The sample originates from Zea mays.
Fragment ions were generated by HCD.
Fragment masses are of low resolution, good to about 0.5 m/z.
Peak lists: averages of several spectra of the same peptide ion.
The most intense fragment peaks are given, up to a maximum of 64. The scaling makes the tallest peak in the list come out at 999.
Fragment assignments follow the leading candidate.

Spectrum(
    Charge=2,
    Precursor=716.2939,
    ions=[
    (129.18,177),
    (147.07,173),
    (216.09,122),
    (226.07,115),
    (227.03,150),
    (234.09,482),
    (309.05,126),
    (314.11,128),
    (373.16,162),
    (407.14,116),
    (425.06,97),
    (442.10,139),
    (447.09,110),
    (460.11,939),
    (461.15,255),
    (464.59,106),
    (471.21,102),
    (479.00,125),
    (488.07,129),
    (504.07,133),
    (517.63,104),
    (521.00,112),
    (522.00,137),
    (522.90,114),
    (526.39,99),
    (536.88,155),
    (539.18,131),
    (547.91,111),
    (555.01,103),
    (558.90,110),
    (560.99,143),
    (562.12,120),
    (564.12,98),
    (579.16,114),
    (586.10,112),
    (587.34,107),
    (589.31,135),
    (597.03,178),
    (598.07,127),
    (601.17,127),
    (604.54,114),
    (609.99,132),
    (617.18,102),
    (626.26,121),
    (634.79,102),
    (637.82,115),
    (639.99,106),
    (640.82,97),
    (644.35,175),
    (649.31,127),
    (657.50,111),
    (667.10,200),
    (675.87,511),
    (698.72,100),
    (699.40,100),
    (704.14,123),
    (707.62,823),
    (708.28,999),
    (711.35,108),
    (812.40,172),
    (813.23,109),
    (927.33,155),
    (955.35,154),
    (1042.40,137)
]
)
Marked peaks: 147.07 = y1, 234.09 = y2, 460.11 = y4, 711.35 = y6, 812.40 = y7, 927.33 = y8, 1042.40 = y9, 216.09 = y2-H2O, 226.07 = b2-NH3, 373.16 = b3-NH3, 488.07 = b4-NH3, 704.14 = b6-NH3, 707.62 = p-H2O²⁺, 461.15 = y4+i, 813.23 = y7+i
Shortlist:
1) QNM(ox)DDTNHPESK - very strong, 99%
Elemental formula: C55H86N18O25S; Calculated monoisotopic mass: 1430.5732 Da; Explained intensity: 35%; Stretches of unproven order: Q1-M3, N7-H8, P9-E10